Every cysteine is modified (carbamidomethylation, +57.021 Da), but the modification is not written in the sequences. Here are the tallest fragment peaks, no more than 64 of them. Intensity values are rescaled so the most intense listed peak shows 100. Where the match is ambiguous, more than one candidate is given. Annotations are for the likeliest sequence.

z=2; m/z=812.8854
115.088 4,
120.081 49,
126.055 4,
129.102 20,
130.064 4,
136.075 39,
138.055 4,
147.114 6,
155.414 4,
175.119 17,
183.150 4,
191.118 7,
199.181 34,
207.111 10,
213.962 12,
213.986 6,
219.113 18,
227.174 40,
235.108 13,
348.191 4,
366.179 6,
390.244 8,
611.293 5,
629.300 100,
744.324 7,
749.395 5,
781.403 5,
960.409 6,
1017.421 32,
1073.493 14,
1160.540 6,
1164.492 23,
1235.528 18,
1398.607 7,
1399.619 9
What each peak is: y1 = 175.119; y5 = 629.300; y6 = 744.324; y8 = 960.409; y9 = 1017.421; y10 = 1164.492; y11 = 1235.528; y12 = 1398.607; b2 = 227.174; b3 = 390.244; y5-H2O = 611.293; a2 = 199.181; internal AF-CO = 191.118; internal YA-CO = 207.111; internal AF = 219.113; internal YA = 235.108; internal IYA = 348.191; immonium F = 120.081; immonium Y = 136.075; y12 isotope = 1399.619
Proposed peptide: IIYAFGSEDPQNDR (confidence 0.99)
Modifications: none; Chemical formula: C71H105N19O25; Calculated mass: 1623.7529 Da; Explained intensity: 81%; Bonds covered: 8 of 13; From protein: DOMON domain-containing protein (DPMN_001601, A0A9D4RT22); Neutral mass: 1623.756 Da; Stretches of unproven order: S7-E8, P10-D13

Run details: Organism(s): Dreissena polymorpha. The protein sample was treated with trypsin for digestion. Source instrument: Q Exactive HF.